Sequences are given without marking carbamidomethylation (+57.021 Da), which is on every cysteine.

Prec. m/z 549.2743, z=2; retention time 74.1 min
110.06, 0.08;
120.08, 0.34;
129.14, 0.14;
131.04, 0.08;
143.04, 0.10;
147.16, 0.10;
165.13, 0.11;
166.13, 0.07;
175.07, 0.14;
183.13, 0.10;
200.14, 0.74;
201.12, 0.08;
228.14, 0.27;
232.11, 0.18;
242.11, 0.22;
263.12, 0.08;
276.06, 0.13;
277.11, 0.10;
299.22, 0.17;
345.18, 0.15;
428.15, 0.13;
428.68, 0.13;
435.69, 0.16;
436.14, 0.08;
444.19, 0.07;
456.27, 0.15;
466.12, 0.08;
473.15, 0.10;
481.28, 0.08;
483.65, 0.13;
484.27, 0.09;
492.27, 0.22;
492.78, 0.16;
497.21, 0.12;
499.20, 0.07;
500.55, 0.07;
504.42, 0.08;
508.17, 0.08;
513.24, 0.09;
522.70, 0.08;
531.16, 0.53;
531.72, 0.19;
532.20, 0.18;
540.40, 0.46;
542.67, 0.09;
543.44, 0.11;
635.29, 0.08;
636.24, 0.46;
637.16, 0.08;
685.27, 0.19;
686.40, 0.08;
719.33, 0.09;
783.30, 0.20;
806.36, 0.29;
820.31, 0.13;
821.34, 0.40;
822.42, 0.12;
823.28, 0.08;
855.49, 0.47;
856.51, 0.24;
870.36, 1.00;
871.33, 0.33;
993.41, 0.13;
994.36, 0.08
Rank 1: NLSM[Oxidation]YQIGR 99%
Modified residues: oxidation on M4
Formula: C46H76N14O15S
Mass error: +0.5 ppm
Explained intensity: 39%
Protein match: Piwi-like protein 4 (Piwil4, Q8CGT6)
Species: Mus musculus
Precursor neutral mass: 1096.534 Da
Explained peaks:
110.06, 0.08 ?;
120.08, 0.34 ?;
129.14, 0.14 ?;
131.04, 0.08 ?;
143.04, 0.10 ?;
147.16, 0.10 ?;
165.13, 0.11 ?;
166.13, 0.07 ?;
175.07, 0.14 y1;
183.13, 0.10 ?;
200.14, 0.74 a2;
201.12, 0.08 ?;
228.14, 0.27 b2;
232.11, 0.18 y2;
242.11, 0.22 ?;
263.12, 0.08 ?;
276.06, 0.13 ?;
277.11, 0.10 ?;
299.22, 0.17 ?;
345.18, 0.15 y3;
428.15, 0.13 ?;
428.68, 0.13 ?;
435.69, 0.16 y7++;
436.14, 0.08 ?;
444.19, 0.07 b4-H2O;
456.27, 0.15 ?;
466.12, 0.08 ?;
473.15, 0.10 y4;
481.28, 0.08 ?;
483.65, 0.13 ?;
484.27, 0.09 ?;
492.27, 0.22 y8++;
492.78, 0.16 ?;
497.21, 0.12 ?;
499.20, 0.07 ?;
500.55, 0.07 ?;
504.42, 0.08 ?;
508.17, 0.08 ?;
513.24, 0.09 ?;
522.70, 0.08 ?;
531.16, 0.53 ?;
531.72, 0.19 ?;
532.20, 0.18 ?;
540.40, 0.46 parent-H2O++;
542.67, 0.09 ?;
543.44, 0.11 ?;
635.29, 0.08 ?;
636.24, 0.46 y5;
637.16, 0.08 y5 iso1;
685.27, 0.19 ?;
686.40, 0.08 ?;
719.33, 0.09 ?;
783.30, 0.20 y6;
806.36, 0.29 ?;
820.31, 0.13 ?;
821.34, 0.40 ?;
822.42, 0.12 ?;
823.28, 0.08 ?;
855.49, 0.47 ?;
856.51, 0.24 ?;
870.36, 1.00 y7;
871.33, 0.33 y7 iso1;
993.41, 0.13 ?;
994.36, 0.08 ?

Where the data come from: The sample material stems from Mus musculus. Proteins were subjected to digestion with trypsin. MS/MS on Orbitrap Fusion Lumos, fragmentation by HCD. The fragment scans are low resolution (about ±0.5 m/z).